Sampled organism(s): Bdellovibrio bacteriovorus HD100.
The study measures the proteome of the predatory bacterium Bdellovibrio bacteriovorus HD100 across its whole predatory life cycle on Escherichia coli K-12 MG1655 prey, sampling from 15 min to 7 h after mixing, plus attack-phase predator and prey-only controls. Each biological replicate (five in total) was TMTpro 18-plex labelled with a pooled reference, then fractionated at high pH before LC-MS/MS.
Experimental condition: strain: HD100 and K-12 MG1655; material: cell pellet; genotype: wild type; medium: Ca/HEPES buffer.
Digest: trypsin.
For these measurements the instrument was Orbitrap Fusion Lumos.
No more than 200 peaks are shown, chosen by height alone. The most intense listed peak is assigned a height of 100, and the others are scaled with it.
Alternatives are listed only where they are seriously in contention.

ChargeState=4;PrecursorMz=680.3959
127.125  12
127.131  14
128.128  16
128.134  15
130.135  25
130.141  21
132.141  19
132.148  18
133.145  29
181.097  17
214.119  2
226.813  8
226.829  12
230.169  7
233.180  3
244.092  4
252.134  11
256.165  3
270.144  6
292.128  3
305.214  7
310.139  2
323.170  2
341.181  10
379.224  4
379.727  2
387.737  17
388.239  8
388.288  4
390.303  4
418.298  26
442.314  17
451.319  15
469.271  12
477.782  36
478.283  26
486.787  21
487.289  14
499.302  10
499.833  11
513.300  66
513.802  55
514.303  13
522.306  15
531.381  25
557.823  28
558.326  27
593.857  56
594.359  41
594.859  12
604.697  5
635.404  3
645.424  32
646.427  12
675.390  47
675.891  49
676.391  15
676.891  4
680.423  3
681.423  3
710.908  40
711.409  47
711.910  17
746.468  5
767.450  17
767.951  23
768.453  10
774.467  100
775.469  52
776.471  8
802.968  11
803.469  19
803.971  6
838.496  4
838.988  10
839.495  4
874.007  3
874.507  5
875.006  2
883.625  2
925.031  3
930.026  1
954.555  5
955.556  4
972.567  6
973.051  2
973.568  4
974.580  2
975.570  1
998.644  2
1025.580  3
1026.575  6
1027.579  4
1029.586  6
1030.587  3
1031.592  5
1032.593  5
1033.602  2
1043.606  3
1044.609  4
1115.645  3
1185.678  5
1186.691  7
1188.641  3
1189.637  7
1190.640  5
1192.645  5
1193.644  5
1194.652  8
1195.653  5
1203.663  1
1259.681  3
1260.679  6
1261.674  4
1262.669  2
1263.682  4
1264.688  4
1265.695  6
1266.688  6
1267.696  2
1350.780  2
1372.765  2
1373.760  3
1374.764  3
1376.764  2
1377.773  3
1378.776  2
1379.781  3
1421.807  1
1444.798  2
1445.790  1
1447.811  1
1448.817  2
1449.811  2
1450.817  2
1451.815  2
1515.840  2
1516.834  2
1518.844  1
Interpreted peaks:
y1: 451.319
y2: 883.625
y2^2+: 442.314
y3: 998.644
y5^2+: 593.857
y6^2+: 675.390
y7^2+: 710.908
y8^2+: 767.450
y9^2+: 802.968
y11^2+: 874.007
y13^2+: 973.051
b1: 418.298
b2: 531.381
b3: 645.424
b4: 774.467
b6: 972.567
b7: 1043.606
b9: 1185.678
b6-18: 954.555
b7-17: 1026.575
b12-17: 1515.840
a1: 390.303
a4: 746.468
p-18^4+: 675.891
int(AAA): 214.119
int(NE): 244.092
int(PTA-18): 252.134
int(AAL): 256.165
int(PTA): 270.144
int(AYG): 292.128
int(PTAA): 341.181
intact tag: 305.214
reporter: 127.125
reporter: 127.131
reporter: 128.128
reporter: 128.134
reporter: 130.135
reporter: 130.141
reporter: 132.141
reporter: 132.148
reporter: 133.145
y5^2+ isotope: 594.359
y5^2+ 2nd isotope: 594.859
b3 isotope: 646.427
y7^2+ isotope: 711.409
y7^2+ 2nd isotope: 711.910
y8^2+ isotope: 767.951
y8^2+ 2nd isotope: 768.453
b4 isotope: 775.469
b4 2nd isotope: 776.471
y9^2+ isotope: 803.469
y9^2+ 2nd isotope: 803.971
y11^2+ isotope: 874.507
y11^2+ 2nd isotope: 875.006
b6-18 isotope: 955.556
b6 isotope: 973.568
b6 2nd isotope: 974.580
b7-17 isotope: 1027.579
b7 isotope: 1044.609
b9 isotope: 1186.691
b12-17 isotope: 1516.834
First choice: [+304.2071]-IINEPTAAALAYGMDK[+304.2071]K[+304.2071]
Estimated confidence: almost certain
Other contenders: none found
Modified residues: a TMTpro tag on the N-terminus, a TMTpro tag on K16 and a TMTpro tag on K17; Elemental formula: C104[13C]21H207N23[15N]6O34S; Calculated monoisotopic mass: 2717.5608 Da; Mass error: -2.3 ppm; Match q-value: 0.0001; Species: Bdellovibrio bacteriovorus